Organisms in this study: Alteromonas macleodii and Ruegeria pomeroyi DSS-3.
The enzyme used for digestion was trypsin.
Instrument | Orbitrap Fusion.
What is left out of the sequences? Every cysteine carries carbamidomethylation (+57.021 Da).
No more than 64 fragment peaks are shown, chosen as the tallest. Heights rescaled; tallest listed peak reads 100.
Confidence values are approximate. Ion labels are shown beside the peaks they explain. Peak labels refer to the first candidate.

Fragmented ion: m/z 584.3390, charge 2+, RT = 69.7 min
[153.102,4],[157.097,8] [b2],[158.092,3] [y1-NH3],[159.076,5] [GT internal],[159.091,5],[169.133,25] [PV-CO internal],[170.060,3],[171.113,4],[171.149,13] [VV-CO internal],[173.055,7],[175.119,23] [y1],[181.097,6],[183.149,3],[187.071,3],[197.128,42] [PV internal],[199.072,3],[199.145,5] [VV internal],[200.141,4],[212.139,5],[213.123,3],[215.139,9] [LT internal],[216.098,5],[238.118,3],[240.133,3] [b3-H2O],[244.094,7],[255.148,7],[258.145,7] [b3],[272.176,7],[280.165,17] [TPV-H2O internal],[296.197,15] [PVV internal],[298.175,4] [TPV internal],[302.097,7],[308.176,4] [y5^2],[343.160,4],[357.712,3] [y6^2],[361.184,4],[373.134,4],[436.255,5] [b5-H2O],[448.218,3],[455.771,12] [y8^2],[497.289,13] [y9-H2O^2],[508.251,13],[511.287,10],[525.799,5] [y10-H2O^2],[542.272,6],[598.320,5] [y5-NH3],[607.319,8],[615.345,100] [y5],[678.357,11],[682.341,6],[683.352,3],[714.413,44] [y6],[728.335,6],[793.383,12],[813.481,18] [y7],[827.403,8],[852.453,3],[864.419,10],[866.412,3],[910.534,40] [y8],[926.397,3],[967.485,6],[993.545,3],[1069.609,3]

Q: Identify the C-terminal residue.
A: Arginine, written R.

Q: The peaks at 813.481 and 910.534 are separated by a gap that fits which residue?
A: They sit 97.053 apart, and that matches proline (P) (residue mass 97.053).

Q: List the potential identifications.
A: VGTPVVPLTER
Match probability: 0.99

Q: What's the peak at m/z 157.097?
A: m/z 157.097 is due to b2, that is, the first 2 residues (VG), charge 1+.

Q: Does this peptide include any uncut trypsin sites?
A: It has none.